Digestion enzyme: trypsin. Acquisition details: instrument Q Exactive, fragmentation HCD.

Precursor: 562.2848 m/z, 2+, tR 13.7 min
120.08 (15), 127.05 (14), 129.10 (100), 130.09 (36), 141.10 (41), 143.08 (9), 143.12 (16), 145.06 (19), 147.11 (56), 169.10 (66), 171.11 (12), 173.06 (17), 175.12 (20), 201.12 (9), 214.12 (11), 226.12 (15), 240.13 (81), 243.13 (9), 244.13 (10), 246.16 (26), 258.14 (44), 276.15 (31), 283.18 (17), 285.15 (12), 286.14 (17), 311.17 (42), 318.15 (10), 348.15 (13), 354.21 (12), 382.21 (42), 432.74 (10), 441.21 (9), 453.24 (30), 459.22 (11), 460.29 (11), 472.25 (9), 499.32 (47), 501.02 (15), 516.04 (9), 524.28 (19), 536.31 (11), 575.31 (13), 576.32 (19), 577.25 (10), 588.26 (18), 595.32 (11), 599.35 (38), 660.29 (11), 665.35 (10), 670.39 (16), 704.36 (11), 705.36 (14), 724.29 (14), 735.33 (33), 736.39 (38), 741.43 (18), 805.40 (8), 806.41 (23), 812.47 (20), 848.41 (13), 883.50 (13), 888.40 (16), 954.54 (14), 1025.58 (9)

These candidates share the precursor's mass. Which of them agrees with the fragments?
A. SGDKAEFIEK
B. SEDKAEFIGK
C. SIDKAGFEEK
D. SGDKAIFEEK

The answer is SGDKAEFIEK, option A. Count of matched b and y ions: 11 for A, 2 for B, 5 for C and 8 for D.

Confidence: 99%
Peak annotations: immonium F = 120.08; b_2-H2O = 127.05; y_1-H2O = 129.10; y_1-NH3 = 130.09; b_2 = 145.06; y_1 = 147.11; y_2-H2O = 258.14; y_2 = 276.15; internal AEF = 348.15; y_7²⁺ = 432.74; b_5-H2O = 441.21; b_5 = 459.22; y_4 = 536.31; b_6 = 588.26; y_5 = 665.35; b_7 = 735.33; y_6 = 736.39; b_8 = 848.41